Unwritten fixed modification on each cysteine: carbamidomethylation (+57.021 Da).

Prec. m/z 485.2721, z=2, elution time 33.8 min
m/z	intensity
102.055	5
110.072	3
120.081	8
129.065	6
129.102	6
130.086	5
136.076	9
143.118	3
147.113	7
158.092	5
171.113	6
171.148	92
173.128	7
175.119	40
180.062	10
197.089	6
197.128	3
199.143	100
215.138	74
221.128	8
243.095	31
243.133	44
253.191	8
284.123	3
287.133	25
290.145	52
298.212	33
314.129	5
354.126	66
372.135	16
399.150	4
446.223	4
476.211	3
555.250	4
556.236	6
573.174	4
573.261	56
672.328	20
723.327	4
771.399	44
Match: VVVVPADDR [firm, 99%]
Chemical formula: C42H72N12O14
Calculated mass: 968.5291 Da
Mass error: +0.6 ppm
Share of listed intensity explained: 59%
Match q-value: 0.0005
Observed mass: 968.530 Da
Peak annotations: y1 at 175.12, y2 at 290.15, y4 at 476.21, y5 at 573.26, y5²⁺ at 287.13, y6 at 672.33, y7 at 771.40, b2 at 199.14, b3 at 298.21, y1-NH3 at 158.09, y5-H2O at 555.25, y5-NH3 at 556.24, a2 at 171.15, VP internal at 197.13, PAD internal at 284.12, PADD internal at 399.15

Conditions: The sample was digested using trypsin. Instrument: Q Exactive, HCD.